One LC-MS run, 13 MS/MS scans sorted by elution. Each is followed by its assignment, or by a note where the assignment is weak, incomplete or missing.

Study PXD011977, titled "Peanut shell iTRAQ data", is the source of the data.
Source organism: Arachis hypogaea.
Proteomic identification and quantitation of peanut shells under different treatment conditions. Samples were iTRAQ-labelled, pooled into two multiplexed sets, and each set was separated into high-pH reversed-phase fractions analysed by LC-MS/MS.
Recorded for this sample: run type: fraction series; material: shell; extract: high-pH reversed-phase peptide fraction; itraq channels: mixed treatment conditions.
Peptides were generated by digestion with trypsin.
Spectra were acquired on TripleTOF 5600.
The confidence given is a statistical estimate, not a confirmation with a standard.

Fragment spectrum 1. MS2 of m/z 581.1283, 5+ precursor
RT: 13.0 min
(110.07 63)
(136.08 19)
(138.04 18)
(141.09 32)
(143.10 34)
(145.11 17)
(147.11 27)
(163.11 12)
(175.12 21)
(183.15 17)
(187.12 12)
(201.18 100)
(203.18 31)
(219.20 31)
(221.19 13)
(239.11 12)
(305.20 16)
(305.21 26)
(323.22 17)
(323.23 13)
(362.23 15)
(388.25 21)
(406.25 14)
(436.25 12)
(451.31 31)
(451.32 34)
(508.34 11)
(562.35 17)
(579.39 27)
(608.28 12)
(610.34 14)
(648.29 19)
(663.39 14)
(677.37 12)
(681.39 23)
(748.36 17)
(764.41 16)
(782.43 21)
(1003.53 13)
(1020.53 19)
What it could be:
- [iTRAQ8plex]-TFGATHTINSTK[iTRAQ8plex]EDPIQK[iTRAQ8plex] selected as M+1: fair
- [iTRAQ8plex]-TFGATHTIN[Deamidated]STK[iTRAQ8plex]EDPIQK[iTRAQ8plex]: speculative
Either deamidation, or the instrument picked a heavier isotope.
Fragment matches, taking the likeliest candidate:
* 451.32 = y1
* 579.39 = y2
* 406.25 = b1
* 681.39 = b4
* 782.43 = b5
* 1020.53 = b7
* 562.35 = y2-NH3
* 764.41 = b5-H2O
* 663.39 = internal-TK[iTRAQ8plex]E
* 110.07 = immonium H
* 305.21 = whole tag

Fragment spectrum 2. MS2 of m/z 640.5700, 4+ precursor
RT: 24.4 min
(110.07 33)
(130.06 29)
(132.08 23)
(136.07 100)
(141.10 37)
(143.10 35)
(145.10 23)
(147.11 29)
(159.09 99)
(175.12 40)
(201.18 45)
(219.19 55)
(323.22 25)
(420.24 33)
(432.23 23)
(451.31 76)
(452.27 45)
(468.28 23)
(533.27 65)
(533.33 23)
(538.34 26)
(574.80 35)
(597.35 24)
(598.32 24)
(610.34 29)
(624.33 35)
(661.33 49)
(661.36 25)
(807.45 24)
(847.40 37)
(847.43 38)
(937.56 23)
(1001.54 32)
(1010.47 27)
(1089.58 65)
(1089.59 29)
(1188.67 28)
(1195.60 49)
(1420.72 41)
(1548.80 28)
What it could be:
- [iTRAQ8plex]-FITRDEEPQQYWQTAGER selected as M+1: firm
Theoretical neutral mass: 2557.2504 Da
Fragment matches:
* 175.12 = y1
* 432.23 = y4
* 533.27 = y5
* 661.33 = y6
* 847.40 = y7
* 1010.47 = y8
* 937.56 = b5
* 598.32 = b7 2+
* 1420.72 = b9
* 1548.80 = b10
* 847.43 = b11-H2O 2+
* 136.07 = immonium Y
* 159.09 = immonium W

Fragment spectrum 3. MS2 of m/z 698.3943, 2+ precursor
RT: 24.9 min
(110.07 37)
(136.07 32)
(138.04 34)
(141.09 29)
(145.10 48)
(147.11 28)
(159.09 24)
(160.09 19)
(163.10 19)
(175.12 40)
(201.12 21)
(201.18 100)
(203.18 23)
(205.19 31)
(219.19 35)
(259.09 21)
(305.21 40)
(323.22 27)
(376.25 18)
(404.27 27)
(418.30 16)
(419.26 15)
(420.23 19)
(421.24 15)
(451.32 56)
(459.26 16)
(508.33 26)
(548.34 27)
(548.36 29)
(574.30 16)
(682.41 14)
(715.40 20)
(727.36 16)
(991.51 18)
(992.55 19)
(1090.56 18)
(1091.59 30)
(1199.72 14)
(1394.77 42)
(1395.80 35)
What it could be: no peptide assigned

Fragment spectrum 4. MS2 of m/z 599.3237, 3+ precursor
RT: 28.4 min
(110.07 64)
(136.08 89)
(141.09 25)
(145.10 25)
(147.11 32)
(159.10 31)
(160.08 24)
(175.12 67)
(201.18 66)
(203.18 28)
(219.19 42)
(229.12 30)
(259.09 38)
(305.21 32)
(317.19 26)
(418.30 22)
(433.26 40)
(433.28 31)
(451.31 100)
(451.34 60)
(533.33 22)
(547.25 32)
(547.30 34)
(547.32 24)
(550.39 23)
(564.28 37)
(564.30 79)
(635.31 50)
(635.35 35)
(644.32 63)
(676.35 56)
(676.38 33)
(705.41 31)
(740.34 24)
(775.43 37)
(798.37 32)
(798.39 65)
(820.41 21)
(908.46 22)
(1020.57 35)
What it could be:
- [iTRAQ8plex]-QNEVISDAFVAAAR selected as M+1: firm
Theoretical neutral mass: 1793.9579 Da
Fragment matches:
* 175.12 = y1
* 317.19 = y3
* 159.10 = y3 2+
* 705.41 = y7
* 1020.57 = y10
* 433.28 = b1
* 547.32 = b2
* 676.35 = b3
* 775.43 = b4

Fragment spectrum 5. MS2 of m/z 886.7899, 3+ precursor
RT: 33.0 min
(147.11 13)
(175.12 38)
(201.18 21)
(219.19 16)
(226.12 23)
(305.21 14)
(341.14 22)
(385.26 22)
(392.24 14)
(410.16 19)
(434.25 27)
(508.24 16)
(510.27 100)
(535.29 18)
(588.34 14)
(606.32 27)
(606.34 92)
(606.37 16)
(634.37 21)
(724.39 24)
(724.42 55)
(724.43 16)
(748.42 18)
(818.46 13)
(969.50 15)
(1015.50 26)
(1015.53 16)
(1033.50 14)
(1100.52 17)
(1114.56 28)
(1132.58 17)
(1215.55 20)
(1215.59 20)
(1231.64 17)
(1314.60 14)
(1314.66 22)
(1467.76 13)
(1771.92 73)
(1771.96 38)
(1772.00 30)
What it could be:
- [iTRAQ8plex]-ETAPQN[Deamidated]SVVIVDMNMPNQPLR: fair
- [iTRAQ8plex]-ETAPQ[Deamidated]NSVVIVDMNMPNQPLR: speculative
Positional isomers that this scan does not fully resolve.
Fragment matches, taking the likeliest candidate:
* 175.12 = y1
* 385.26 = y3
* 724.42 = y6
* 969.50 = y8
* 1100.52 = y9
* 1215.55 = y10
* 1314.60 = y11
* 434.25 = b1
* 606.34 = b3
* 1033.50 = b7
* 1132.58 = b8
* 1231.64 = b9
* 588.34 = b3-H2O
* 1015.50 = b7-H2O
* 1114.56 = b8-H2O
* 226.12 = internal-PQ
* 305.21 = whole tag

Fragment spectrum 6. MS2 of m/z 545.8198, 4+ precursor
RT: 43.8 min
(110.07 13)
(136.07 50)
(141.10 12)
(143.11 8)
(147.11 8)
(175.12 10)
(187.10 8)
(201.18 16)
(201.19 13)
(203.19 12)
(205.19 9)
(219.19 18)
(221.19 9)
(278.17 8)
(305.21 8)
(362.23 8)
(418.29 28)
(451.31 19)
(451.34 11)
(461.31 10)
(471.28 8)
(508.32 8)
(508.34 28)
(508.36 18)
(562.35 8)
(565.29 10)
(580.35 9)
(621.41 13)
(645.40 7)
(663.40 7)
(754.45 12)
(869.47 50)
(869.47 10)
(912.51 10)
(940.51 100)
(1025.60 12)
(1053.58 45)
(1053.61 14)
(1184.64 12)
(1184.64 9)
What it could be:
- [iTRAQ8plex]-LHAQN[Deamidated]AIMLYVLGK[iTRAQ8plex]: good
Theoretical neutral mass: 2179.2649 Da
Fragment matches:
* 451.31 = y1
* 508.34 = y2
* 418.29 = b1
* 754.45 = b4
* 869.47 = b5
* 940.51 = b6
* 1053.58 = b7
* 1184.64 = b8
* 912.51 = a6
* 1025.60 = a7
* 110.07 = immonium H
* 136.07 = immonium Y
* 305.21 = whole tag

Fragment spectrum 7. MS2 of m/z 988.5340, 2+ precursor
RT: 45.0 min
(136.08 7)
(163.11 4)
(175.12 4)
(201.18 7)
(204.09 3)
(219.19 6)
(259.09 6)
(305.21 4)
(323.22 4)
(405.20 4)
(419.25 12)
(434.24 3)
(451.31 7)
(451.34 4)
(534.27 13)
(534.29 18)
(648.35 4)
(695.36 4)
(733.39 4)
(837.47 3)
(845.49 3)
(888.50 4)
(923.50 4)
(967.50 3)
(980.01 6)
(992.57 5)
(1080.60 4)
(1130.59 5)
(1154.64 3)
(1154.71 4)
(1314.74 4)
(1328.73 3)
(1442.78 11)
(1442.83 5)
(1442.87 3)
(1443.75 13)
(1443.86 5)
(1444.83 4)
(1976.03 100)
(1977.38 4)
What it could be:
- [iTRAQ8plex]-NN[Deamidated]AQILEQLLETER: firm
Theoretical neutral mass: 1975.0529 Da
Fragment matches:
* 175.12 = y1
* 405.20 = y3
* 1130.59 = y9
* 1442.78 = y12
* 419.25 = b1
* 534.29 = b2
* 733.39 = b4
* 1442.83 = b10
* 980.01 = p-NH3 2+
* 305.21 = whole tag

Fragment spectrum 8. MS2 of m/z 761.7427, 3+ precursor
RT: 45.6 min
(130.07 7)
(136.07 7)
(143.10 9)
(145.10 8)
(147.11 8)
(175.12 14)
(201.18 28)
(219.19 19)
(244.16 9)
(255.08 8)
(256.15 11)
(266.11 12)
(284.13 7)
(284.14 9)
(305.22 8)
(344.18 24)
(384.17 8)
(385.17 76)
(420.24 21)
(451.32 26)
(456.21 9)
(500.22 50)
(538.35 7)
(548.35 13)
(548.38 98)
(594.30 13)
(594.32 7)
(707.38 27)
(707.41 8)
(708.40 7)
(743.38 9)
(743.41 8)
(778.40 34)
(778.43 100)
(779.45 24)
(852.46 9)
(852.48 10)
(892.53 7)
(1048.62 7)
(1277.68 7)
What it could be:
- [iTRAQ8plex]-DSSLAPWTDLLDDPK[iTRAQ8plex] selected as M+2: fair
Fragment matches:
* 451.32 = y1
* 548.38 = y2
* 420.24 = b1
* 594.30 = b3
* 707.38 = b4
* 778.43 = b5
* 743.41 = y10-H2O 2+
* 500.22 = internal-PWTD

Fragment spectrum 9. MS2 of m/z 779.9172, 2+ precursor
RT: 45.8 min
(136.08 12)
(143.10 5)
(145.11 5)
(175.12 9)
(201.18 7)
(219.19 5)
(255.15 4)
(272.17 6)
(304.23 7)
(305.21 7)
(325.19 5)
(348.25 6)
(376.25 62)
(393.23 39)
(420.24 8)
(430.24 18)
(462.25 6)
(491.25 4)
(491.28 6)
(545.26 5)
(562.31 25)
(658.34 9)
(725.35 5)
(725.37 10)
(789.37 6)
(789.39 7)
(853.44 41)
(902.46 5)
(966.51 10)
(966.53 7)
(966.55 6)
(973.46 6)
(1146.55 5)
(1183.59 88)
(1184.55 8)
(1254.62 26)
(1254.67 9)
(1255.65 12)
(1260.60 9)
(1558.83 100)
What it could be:
- [iTRAQ8plex]-APLNFFGN[Deamidated]AFR: tentative
Fragment matches:
* 175.12 = y1
* 393.23 = y3
* 973.46 = y8
* 1183.59 = y10
* 376.25 = b1
* 348.25 = a1
* 325.19 = internal-PLN

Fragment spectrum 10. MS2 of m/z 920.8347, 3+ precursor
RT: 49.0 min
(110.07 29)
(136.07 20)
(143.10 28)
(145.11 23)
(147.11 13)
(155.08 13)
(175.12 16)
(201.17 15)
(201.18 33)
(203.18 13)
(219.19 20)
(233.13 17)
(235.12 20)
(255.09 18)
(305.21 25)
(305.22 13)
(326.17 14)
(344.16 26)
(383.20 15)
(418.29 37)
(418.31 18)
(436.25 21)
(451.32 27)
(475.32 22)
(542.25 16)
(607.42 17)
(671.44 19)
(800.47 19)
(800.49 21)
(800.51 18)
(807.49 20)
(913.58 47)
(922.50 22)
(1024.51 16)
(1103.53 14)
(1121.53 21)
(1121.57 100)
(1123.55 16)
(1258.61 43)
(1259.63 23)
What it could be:
- [iTRAQ8plex]-IGPVELPYTLLHPTSNEGLTFR selected as M+2: good
Theoretical neutral mass: 2757.5008 Da
Fragment matches:
* 175.12 = y1
* 1024.51 = y9
* 1121.57 = y10
* 1258.61 = y11
* 418.29 = b1
* 475.32 = b2
* 671.44 = b4
* 800.49 = b5
* 913.58 = b6
* 1103.53 = y10-H2O
* 155.08 = internal-GP
* 326.17 = internal-PVE
* 110.07 = immonium H
* 136.07 = immonium Y

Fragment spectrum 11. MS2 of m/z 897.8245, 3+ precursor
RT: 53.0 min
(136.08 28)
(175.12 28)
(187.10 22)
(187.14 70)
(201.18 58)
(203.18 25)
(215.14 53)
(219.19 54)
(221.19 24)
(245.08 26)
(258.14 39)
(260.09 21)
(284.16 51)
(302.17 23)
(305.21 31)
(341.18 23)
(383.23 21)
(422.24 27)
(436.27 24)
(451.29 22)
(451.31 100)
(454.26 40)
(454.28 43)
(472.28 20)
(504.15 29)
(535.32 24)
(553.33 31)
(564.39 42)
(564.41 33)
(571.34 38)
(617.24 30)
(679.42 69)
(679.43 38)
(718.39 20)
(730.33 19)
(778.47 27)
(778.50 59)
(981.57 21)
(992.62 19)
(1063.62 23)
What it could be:
- TLSVAVTNDNGDITTIAQVVDLK[iTRAQ8plex]: good
Theoretical neutral mass: 2690.4645 Da
Fragment matches:
* 451.31 = y1
* 564.41 = y2
* 679.43 = y3
* 778.50 = y4
* 215.14 = b2
* 302.17 = b3
* 472.28 = b5
* 571.34 = b6
* 284.16 = b3-H2O
* 383.23 = b4-H2O
* 454.26 = b5-H2O
* 553.33 = b6-H2O
* 187.14 = a2

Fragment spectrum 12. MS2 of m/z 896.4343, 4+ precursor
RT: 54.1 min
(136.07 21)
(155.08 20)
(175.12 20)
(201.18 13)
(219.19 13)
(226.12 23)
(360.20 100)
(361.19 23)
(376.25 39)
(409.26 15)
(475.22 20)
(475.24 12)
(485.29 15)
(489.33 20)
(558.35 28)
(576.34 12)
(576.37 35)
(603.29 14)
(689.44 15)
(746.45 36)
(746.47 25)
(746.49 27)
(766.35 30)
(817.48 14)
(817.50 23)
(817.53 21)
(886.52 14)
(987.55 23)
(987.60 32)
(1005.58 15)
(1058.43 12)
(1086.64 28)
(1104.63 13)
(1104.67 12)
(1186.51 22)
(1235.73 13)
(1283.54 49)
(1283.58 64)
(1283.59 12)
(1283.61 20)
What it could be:
- [iTRAQ8plex]-ALSLGASTVMMGSFLAGSNEAPGAYEYQN[Deamidated]GQR: firm
Theoretical neutral mass: 3581.7073 Da
Fragment matches:
* 175.12 = y1
* 360.20 = y3
* 475.22 = y4
* 603.29 = y5
* 766.35 = y6
* 1058.43 = y8
* 1186.51 = y10
* 1283.58 = y11
* 376.25 = b1
* 489.33 = b2
* 576.37 = b3
* 689.44 = b4
* 746.47 = b5
* 817.50 = b6
* 1005.58 = b8
* 1104.67 = b9
* 558.35 = b3-H2O
* 886.52 = b7-H2O
* 1086.64 = b9-H2O
* 155.08 = internal-PG
* 226.12 = internal-APG
* 136.07 = immonium Y

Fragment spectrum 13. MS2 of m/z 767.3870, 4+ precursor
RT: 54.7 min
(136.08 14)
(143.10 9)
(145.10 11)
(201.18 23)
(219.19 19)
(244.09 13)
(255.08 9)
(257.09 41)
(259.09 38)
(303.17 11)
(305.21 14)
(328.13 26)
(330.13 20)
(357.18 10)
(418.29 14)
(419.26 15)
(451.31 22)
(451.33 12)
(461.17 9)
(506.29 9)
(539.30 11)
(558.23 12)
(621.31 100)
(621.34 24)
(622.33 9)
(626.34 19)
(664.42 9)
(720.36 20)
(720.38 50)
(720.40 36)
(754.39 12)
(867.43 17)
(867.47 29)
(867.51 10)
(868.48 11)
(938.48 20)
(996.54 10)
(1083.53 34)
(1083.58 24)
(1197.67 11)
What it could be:
- [iTRAQ8plex]-NSDVFAANSTAMQDLISELQSHVQR selected as M+1: good
Theoretical neutral mass: 3064.5191 Da
Fragment matches:
* 303.17 = y2
* 539.30 = y4
* 626.34 = y5
* 754.39 = y6
* 996.54 = y8
* 1083.58 = y9
* 419.26 = b1
* 506.29 = b2
* 621.31 = b3
* 720.38 = b4
* 867.47 = b5
* 938.48 = b6
* 357.18 = internal-QDL
* 305.21 = whole tag